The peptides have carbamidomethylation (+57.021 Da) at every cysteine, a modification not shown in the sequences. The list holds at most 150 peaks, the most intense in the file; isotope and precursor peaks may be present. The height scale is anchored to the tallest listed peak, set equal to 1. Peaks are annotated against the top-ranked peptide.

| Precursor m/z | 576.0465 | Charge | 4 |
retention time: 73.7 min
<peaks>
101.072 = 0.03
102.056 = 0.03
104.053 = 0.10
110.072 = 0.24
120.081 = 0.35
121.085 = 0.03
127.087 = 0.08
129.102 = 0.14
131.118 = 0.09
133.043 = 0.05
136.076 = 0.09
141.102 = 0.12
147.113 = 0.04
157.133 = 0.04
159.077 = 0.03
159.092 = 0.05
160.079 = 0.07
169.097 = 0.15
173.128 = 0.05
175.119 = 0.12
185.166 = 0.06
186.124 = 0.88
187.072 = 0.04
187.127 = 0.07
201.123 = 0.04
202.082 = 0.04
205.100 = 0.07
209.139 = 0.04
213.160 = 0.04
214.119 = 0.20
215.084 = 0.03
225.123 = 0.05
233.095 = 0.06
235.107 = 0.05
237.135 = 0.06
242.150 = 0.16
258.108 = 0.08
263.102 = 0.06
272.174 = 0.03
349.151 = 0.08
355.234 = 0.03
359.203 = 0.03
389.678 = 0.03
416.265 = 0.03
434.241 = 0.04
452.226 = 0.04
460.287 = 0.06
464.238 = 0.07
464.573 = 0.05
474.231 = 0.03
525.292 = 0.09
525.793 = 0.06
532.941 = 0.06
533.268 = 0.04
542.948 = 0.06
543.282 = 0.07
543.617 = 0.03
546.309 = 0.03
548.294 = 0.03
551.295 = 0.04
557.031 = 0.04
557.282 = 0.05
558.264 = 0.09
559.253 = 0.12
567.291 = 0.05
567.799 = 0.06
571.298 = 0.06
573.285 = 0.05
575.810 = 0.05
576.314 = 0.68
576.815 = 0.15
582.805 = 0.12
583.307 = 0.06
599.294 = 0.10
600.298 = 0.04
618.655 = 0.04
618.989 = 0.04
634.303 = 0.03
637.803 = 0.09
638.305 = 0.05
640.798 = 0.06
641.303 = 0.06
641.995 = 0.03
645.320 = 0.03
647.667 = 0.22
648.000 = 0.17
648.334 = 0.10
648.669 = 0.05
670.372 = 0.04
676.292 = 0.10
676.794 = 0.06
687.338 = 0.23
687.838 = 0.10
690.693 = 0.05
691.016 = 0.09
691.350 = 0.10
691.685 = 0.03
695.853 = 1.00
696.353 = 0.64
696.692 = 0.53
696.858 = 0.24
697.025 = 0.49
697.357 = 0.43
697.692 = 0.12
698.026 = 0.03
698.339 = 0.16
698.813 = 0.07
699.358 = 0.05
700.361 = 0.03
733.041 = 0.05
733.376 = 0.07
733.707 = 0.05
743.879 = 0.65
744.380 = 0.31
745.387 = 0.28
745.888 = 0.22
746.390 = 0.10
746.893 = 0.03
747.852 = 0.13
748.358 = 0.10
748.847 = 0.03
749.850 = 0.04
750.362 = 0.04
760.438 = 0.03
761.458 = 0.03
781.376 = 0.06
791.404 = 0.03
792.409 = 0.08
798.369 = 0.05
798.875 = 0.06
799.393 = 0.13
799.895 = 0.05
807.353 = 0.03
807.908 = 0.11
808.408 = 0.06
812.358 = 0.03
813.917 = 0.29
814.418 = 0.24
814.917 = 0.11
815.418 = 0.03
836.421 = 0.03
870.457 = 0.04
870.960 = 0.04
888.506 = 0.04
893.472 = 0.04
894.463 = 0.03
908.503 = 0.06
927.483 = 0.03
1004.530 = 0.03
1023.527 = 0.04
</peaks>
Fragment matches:
ion	m/z
y1	175.119
y4	416.265
y8	893.472
y9++	525.292
y10++	582.805
y12++	695.853
y12+++	464.238
y14++	813.917
y14+++	542.948
y15++	870.457
y16++	927.483
y16+++	618.655
y17+++	647.667
b2	214.119
y12-NH3++	687.338
a2	186.124
internal-SN	202.082
internal-HV-CO	209.139
internal-FS	235.107
internal-HV	237.135
internal-GAI	242.150
internal-FSN	349.151
internal-SNLH	452.226
imm(E)	102.056
imm(H)	110.072
imm(F)	120.081
imm(W)	159.092
imm(F) M+1	121.085
a2 M+1	187.127
y12+++ M+1	464.573
y9++ M+1	525.793
y14+++ M+1	543.282
y14+++ M+2	543.617
y10++ M+1	583.307
y16+++ M+1	618.989
y17+++ M+1	648.000
y17+++ M+2	648.334
y17+++ M+3	648.669
y12-NH3++ M+1	687.838
y12++ M+1	696.353
y12++ M+2	696.858
y14++ M+1	814.418
y14++ M+2	814.917
y14++ M+3	815.418
y15++ M+1	870.960
Best match: NVFSNLHVPEDRPGWHGAIR [almost certain, 99%]
Molecular formula: C103H153N33O28 | Calculated mass: 2300.1563 Da | Precursor error: +0.3 ppm | Bond coverage: 11 of 19 | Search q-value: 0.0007 | Source protein: Polypeptide N-acetylgalactosaminyltransferase 4 (Galnt4, O08832) | Location: 430-449 | Precursor neutral mass: 2300.157 Da
Further peaks fit a co-eluting peptide: DAALFSGDDLK/2 at m/z 576.28, with y1 147.113, b2 187.072, b3 258.108, y6 634.303, y7 781.376, y8 894.463

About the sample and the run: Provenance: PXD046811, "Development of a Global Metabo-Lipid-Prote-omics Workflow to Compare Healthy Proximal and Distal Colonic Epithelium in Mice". Species of origin: Mus musculus. Sample details: genotype: wild type; health: healthy. Digestion was done with trypsin. Run on Q Exactive HF-X, fragmented with HCD.